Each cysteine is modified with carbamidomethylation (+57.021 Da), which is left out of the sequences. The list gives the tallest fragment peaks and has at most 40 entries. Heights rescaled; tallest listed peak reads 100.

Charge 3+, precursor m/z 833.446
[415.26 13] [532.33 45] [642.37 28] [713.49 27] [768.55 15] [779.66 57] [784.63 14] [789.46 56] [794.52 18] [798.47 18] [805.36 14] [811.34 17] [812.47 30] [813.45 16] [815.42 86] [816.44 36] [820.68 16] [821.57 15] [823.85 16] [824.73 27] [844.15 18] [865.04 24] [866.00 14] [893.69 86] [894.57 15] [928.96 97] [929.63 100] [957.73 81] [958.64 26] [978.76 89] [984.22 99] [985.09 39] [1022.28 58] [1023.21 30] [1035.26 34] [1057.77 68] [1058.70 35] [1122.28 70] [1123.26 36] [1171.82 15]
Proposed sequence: SDVQLVAVEPAESPVLSGGKPGPHK (prob. 90%)
PTMs: none
Theoretical neutral mass: 2497.3177 Da
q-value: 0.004
Residues whose order the peaks leave open: S1-Q4, P10-K25
Assignments:
[415.26 13][n/a] [532.33 45][n/a] [642.37 28][b6] [713.49 27][b7] [768.55 15][n/a] [779.66 57][y16(2+)] [784.63 14][n/a] [789.46 56][n/a] [794.52 18][b8-H2O] [798.47 18][n/a] [805.36 14][n/a] [811.34 17][n/a] [812.47 30][b8] [813.45 16][b8+i] [815.42 86][n/a] [816.44 36][n/a] [820.68 16][n/a] [821.57 15][n/a] [823.85 16][n/a] [824.73 27][n/a] [844.15 18][y17(2+)] [865.04 24][n/a] [866.00 14][n/a] [893.69 86][y18(2+)] [894.57 15][n/a] [928.96 97][y19(2+)] [929.63 100][n/a] [957.73 81][n/a] [958.64 26][n/a] [978.76 89][y20(2+)] [984.22 99][n/a] [985.09 39][n/a] [1022.28 58][n/a] [1023.21 30][n/a] [1035.26 34][y21(2+)] [1057.77 68][n/a] [1058.70 35][n/a] [1122.28 70][n/a] [1123.26 36][n/a] [1171.82 15][n/a]

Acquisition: The sample is from Chlamydomonas reinhardtii. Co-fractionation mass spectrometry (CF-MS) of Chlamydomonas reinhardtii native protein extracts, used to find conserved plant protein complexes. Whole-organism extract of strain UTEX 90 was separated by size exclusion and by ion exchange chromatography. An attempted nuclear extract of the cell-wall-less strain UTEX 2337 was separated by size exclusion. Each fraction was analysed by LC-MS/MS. Recorded for this sample: run type: fraction series; material: whole cells; fraction: 50. Digestion: trypsin. Fragmentation was done with CID. Fragments were measured at unit resolution, so match them within 0.5 m/z.